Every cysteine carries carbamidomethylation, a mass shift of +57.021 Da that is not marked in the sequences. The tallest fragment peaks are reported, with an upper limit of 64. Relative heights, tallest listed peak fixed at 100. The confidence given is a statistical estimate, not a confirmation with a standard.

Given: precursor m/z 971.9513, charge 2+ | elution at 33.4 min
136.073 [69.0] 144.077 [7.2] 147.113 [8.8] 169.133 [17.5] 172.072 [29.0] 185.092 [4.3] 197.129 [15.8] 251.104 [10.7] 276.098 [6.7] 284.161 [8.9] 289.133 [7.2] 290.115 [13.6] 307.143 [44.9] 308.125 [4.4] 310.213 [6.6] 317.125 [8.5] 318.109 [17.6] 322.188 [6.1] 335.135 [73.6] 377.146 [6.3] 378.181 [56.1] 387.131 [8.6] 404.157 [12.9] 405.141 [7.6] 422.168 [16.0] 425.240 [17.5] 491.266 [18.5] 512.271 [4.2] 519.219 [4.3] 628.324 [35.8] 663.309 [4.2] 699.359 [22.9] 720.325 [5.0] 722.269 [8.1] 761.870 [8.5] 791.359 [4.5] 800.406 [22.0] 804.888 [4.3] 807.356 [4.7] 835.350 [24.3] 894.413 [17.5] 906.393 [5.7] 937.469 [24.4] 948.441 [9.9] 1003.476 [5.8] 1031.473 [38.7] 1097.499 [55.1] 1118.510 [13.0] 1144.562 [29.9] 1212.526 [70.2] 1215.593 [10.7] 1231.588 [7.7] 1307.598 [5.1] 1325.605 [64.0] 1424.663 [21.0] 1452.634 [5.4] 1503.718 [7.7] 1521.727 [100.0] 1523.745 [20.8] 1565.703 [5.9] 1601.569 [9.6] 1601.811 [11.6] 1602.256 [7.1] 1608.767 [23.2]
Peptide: NGYSPVLDCHTAHIACK
P(correct): 99%
Formula: C82H127N25O26S2
Matched intensity: 70%
Bond coverage: 15 of 16
Protein match: Elongation factor 1-alpha (G4VAD2)
Position in protein: 359-375
Measured neutral mass: 1941.888 Da
Stretches of unproven order: N1-G2
Fragment matches: 144.077 (a2); 147.113 (y1); 169.133 (int PV-CO); 172.072 (b2); 185.092 (int SP); 197.129 (int PV); 251.104 (int YS); 284.161 (int SPV); 289.133 (y2-H2O); 290.115 (y2-NH3); 307.143 (y2); 308.125 (int GYS); 310.213 (int PVL); 317.125 (b3-H2O); 318.109 (b3-NH3); 322.188 (int AHI); 335.135 (b3); 378.181 (y3); 404.157 (b4-H2O); 405.141 (b4-NH3); 422.168 (b4); 425.240 (int PVLD); 491.266 (y4); 519.219 (b5); 628.324 (y5); 663.309 (y11++); 699.359 (y6); 800.406 (y7); 804.888 (y14++); 937.469 (y8); 1097.499 (y9); 1212.526 (y10); 1307.598 (y11-H2O); 1325.605 (y11); 1452.634 (b13); 1503.718 (y13-H2O); 1521.727 (y13); 1608.767 (y14)

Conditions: Organism(s): Schistosoma mansoni. The sample: material: esophageal fragment; time: adult, 45 days after mouse infection. Proteins were proteolysed with trypsin.